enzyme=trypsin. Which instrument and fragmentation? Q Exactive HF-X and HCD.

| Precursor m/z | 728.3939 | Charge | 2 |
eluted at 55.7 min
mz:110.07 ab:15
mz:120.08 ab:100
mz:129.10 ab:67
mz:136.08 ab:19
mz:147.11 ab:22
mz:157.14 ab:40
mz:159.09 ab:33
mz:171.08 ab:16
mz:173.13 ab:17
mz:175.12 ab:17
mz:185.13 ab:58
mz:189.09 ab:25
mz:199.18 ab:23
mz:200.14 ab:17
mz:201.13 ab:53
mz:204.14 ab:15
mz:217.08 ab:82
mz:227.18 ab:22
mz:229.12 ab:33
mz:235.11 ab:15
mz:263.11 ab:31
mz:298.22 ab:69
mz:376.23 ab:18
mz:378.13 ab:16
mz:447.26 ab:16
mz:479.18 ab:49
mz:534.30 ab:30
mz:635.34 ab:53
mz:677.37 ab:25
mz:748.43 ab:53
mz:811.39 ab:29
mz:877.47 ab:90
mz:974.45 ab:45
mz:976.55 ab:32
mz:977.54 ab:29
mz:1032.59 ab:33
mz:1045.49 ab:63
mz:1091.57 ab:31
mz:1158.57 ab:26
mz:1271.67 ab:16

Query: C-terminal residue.
The residue is arginine (R).

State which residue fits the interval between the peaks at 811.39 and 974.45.
The residue matching the gap of 163.06 is tyrosine (Y), residue mass 163.06.

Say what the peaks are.
  175.12 y1
  811.39 y6
  974.45 y7
  1045.49 y8
  1158.57 y9
  1271.67 y10
  185.13 b2
  298.22 b3
  157.14 a2
  378.13 internal FDD
  120.08 immonium F
  136.08 immonium Y

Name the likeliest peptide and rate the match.
- AILLAYFDDMKR (0.99)